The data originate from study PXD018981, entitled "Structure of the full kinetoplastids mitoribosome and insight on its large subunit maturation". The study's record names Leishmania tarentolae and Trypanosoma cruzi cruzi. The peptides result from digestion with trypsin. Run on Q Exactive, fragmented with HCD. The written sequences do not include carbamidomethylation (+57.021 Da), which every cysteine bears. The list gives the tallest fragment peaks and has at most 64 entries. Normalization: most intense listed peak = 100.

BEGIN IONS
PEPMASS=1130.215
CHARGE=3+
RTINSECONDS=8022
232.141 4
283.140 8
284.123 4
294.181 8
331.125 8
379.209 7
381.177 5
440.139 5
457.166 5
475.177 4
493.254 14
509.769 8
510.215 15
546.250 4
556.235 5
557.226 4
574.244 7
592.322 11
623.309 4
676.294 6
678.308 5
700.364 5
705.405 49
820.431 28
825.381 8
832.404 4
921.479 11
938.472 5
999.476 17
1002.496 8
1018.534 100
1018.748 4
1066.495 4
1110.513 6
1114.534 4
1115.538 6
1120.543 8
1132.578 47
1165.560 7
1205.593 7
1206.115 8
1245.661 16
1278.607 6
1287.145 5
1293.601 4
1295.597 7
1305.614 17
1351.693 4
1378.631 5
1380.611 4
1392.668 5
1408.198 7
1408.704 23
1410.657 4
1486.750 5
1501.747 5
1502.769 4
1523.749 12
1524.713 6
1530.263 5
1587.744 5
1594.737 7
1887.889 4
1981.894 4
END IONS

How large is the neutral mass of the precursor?
Taking the proton mass 1.00728 off the m/z and then multiplying by 3 gives 3387.623 Da.

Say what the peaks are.
y2 at 232.141; y3 at 379.209; y4 at 493.254; y5 at 592.322; y6 at 705.405; y7 at 820.431; y8 at 921.479; y9 at 1018.534; y9++ at 509.769; y10 at 1132.578; y11 at 1245.661; y12 at 1408.704; y13 at 1523.749; y16 at 1887.889; y19++ at 1120.543; y21++ at 1205.593; y22++ at 1287.145; y24++ at 1408.198; b3 at 331.125; b5 at 475.177; b6 at 574.244; b12 at 1305.614; b14 at 1501.747; y10-NH3 at 1115.538; b5-H2O at 457.166; b6-H2O at 556.235; b6-NH3 at 557.226; a6 at 546.250; internal PVNSYD at 676.294

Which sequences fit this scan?
TNDSGVNQYGLRPVNSYDYLNPTN[+0.9840]LVNFGR
Est. probability: 99%
Runners-up: nothing close